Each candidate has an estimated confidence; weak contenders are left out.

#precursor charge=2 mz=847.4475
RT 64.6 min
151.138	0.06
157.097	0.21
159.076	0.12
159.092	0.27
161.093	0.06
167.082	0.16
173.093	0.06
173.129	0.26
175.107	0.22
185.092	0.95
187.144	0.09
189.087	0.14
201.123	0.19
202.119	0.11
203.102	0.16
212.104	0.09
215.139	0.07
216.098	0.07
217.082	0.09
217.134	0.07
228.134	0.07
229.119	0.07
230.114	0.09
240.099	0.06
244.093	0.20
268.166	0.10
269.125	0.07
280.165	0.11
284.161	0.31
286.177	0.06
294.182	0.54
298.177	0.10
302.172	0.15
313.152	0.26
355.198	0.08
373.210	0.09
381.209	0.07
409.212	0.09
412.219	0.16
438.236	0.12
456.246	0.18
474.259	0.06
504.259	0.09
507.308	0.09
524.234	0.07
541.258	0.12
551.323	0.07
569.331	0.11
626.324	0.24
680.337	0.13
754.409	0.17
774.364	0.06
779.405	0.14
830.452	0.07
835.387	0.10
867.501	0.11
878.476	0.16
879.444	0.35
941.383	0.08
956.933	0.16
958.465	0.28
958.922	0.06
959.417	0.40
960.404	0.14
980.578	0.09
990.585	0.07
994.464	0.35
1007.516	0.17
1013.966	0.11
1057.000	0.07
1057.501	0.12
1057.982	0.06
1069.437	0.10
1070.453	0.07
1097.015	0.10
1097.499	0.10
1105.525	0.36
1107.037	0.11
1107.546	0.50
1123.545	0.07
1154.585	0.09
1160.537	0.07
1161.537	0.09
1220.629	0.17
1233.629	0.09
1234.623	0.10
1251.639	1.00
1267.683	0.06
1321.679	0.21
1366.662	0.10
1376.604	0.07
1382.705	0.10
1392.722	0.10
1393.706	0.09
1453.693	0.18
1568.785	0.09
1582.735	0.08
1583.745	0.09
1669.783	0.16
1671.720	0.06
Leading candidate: TSLATILDGGEENLEK[Label:2H(4)]
Estimated probability: 99%
Modifications: a SILAC label on K16 | Chemical formula: C71H116[2H]4N18O29 | Mass error: +5.0 ppm | Intensity explained: 20% | Backbone bonds with an ion: 9 of 15 | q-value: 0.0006 | From protein: Negative elongation factor C/D (NELFCD, Q8IXH7) | Species: Homo sapiens | Observed mass: 1692.880 Da
Peak identities:
151.138,y1
161.093,a2
189.087,b2
284.161,b3-H2O
302.172,b3
355.198,b4-H2O
373.210,b4
456.246,b5-H2O
474.259,b5
507.308,y4
569.331,b6-H2O
879.444,y8
994.464,y9
1107.546,y10
1220.629,y11
1321.679,y12
1392.722,y13

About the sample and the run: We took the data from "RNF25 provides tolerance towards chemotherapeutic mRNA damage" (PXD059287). Species of origin: Homo sapiens. Experimental condition: strain: HAP1; material: cells; dose: 5 µM; time: 4 hours; extract: diGly (ubiquitin remnant) peptide enrichment. The sample was digested using trypsin. Instrument and fragmentation method: Q Exactive Plus, HCD.